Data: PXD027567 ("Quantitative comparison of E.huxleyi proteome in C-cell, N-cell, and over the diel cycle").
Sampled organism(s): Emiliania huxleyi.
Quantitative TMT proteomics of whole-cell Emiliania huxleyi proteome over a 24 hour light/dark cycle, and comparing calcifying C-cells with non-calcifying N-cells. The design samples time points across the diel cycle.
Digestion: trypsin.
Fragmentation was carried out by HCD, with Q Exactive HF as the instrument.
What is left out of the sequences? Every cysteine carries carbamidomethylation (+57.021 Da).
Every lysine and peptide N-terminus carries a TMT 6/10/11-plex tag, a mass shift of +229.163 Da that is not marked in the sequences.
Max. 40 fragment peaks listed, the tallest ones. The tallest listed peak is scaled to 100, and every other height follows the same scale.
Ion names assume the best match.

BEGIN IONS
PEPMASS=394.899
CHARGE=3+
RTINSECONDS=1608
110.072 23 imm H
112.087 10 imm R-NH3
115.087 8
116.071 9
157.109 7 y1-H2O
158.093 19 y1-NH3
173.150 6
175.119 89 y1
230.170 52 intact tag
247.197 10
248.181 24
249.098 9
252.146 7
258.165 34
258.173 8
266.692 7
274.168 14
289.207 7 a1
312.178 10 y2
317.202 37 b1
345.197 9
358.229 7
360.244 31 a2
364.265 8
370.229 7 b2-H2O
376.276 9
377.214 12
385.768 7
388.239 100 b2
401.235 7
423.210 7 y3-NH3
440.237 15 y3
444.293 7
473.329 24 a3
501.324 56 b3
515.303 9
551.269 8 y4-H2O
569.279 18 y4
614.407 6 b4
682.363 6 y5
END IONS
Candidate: SAIIEQHR
Certainty: very high, 99%
Alternative assignments: none in contention
Chemical formula: C48[13C]4H88N15[15N]O15 | Explained intensity: 72% | Backbone bonds with an ion: 7 of 7 | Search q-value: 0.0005 | Observed mass: 1181.675 Da | Order not fixed by the main ion series: none